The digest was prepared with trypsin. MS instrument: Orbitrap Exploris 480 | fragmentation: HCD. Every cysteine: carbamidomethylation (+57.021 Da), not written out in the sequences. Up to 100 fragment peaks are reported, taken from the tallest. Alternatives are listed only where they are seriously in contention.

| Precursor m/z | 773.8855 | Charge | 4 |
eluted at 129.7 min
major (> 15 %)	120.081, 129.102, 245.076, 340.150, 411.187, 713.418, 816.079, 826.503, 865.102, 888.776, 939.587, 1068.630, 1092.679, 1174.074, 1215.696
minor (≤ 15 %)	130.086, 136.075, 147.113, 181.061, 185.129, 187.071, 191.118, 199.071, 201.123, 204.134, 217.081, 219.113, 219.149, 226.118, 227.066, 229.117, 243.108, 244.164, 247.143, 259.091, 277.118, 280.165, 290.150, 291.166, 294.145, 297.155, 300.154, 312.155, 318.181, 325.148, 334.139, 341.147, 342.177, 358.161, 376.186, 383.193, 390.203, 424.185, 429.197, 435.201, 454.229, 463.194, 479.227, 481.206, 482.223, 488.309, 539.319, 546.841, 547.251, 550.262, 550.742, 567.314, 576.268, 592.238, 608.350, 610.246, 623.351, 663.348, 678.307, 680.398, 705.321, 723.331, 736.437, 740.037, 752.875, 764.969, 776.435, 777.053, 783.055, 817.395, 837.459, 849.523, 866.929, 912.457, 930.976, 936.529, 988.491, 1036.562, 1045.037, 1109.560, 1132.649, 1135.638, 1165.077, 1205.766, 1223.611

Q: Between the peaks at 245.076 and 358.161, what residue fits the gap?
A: Gap 113.085: leucine or isoleucine (L/I), residue mass 113.084.

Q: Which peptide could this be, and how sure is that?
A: EDLAAFVEELDKVEAQEREDILAGMSGK
Est. probability: 0.99

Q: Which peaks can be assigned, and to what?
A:
- 120.081: imm F
- 129.102: y_1-H2O
- 130.086: y_1-NH3
- 147.113: y_1
- 185.129: LA internal
- 191.118: AF-CO internal
- 201.123: DL-CO internal
- 204.134: y_2
- 217.081: a_2
- 219.113: AF internal
- 219.149: FV-CO internal
- 227.066: b_2-H2O
- 229.117: DL internal
- 245.076: b_2
- 247.143: FV internal
- 259.091: EE internal
- 290.150: AAF internal
- 291.166: y_3
- 300.154: DLA internal
- 318.181: AFV internal
- 340.150: b_3-H2O
- 358.161: b_3
- 376.186: FVE internal
- 411.187: b_4-H2O
- 429.197: b_4
- 479.227: y_5
- 482.223: b_5-H2O
- 550.262: y_6
- 663.348: y_7
- 740.037: y_20³⁺
- 752.875: y_14²⁺
- 776.435: y_8
- 783.055: y_21³⁺
- 816.079: y_22³⁺
- 817.395: y_15²⁺
- 865.102: y_23³⁺
- 866.929: y_16²⁺
- 888.776: y_24³⁺
- 912.457: y_25³⁺
- 930.976: y_17²⁺
- 988.491: y_18²⁺
- 1045.037: y_19²⁺
- 1109.560: y_20²⁺
- 1165.077: y_21-H2O²⁺
- 1174.074: y_21²⁺
- 1223.611: y_22²⁺

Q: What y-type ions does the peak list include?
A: y1, y2, y3, y5, y6, y7, y8, y14, y15, y16, y17, y18, y19, y20, y21, y22, y23, y24 and y25.

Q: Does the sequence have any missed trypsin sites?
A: 2; cleavage was missed after K12 and R18.

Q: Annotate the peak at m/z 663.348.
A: Identity of m/z 663.348: y_7 - the last 7 residues (LAGMSGK), charge 1+.